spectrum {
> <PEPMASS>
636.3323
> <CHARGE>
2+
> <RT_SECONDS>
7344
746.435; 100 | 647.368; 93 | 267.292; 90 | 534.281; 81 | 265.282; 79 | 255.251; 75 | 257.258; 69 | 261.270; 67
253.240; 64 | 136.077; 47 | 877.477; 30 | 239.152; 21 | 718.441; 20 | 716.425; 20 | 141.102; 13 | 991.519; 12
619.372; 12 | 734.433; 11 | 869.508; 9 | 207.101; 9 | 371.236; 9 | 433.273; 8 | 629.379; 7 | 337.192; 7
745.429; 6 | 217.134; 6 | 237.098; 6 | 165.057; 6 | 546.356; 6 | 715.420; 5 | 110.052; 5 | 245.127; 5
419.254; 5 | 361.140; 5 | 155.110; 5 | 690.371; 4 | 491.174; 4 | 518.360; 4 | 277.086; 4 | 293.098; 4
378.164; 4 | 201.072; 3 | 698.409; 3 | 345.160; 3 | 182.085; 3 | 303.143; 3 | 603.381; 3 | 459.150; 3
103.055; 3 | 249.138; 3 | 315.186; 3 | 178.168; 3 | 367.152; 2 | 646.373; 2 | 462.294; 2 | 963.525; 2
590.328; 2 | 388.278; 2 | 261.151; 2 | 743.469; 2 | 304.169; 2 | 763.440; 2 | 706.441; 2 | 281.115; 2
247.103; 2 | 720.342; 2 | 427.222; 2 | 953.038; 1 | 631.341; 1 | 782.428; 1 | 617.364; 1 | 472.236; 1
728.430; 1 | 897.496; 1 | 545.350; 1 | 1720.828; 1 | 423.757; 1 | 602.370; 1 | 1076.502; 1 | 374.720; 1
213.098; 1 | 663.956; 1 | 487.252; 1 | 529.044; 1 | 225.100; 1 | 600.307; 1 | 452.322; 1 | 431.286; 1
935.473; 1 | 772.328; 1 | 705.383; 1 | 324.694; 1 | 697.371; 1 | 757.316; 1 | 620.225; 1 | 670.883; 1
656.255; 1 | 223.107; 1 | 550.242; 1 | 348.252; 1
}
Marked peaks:
136.08 immonium Y
345.16 VMN internal
378.16 y3-NH3
419.25 b1
534.28 b2
619.37 a3
647.37 b3
718.44 a4
728.43 b4-H2O
746.44 b4
877.48 b5
963.53 a6
991.52 b6
Potential peptides:
* [+304.2071]-NDLVMNVY (95%)
Modifications: a TMTpro tag on the N-terminus; Calculated monoisotopic mass: 1270.6552 Da; Precursor mass error: -4.1 ppm; Share of listed intensity explained: 36%; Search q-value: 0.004; Termini: one end was not made by the enzyme

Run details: Source species: Cricetulus griseus. Sample details: run type: fraction series; strain: CHO-K1 GS; material: cells; extract: tryptic peptides, high pH reversed-phase fraction; fraction: fraction 2. The proteins had been digested by trypsin. Instrument = timsTOF Pro.